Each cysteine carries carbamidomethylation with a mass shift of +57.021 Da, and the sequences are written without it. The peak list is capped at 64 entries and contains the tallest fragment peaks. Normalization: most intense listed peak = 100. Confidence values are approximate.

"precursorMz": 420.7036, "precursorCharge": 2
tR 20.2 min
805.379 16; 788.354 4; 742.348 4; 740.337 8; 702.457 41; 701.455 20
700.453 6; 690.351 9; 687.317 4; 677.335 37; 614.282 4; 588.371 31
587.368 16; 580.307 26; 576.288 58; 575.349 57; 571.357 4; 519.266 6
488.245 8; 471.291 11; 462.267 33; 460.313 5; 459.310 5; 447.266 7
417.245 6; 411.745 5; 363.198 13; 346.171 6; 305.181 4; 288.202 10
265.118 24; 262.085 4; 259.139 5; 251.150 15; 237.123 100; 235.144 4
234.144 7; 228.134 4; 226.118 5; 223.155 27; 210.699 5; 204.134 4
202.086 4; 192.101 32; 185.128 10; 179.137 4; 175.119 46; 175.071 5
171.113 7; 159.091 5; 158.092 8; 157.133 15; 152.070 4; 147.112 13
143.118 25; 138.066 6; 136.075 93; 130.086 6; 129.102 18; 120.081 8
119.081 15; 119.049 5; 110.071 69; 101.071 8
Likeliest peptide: YTGGWTR - high
Modifications: none | Calculated monoisotopic mass: 839.3926 Da | Bond coverage: 4 of 6 | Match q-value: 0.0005 | Source protein: Uncharacterized protein LOC116298543 (LOC116298543, A0A6P8ICS9) | Residues: 381-387 | Neutral mass: 839.393 Da | Stretches of unproven order: G4-T6
Ions assigned: 136.075: imm. Y, 158.092: y1-17, 159.091: imm. W, 175.119: y1, 237.123: a2, 259.139: y2-17, 265.118: b2, 519.266: y4, 576.288: y5, 677.335: y6

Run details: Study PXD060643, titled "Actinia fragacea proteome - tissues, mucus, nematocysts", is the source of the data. Source species: Actinia fragacea. Recorded for this sample: material: nematocysts; extract: SDT buffer protein extract, trypsin digest. Digestion protease: trypsin. For these measurements the instrument was Q Exactive HF.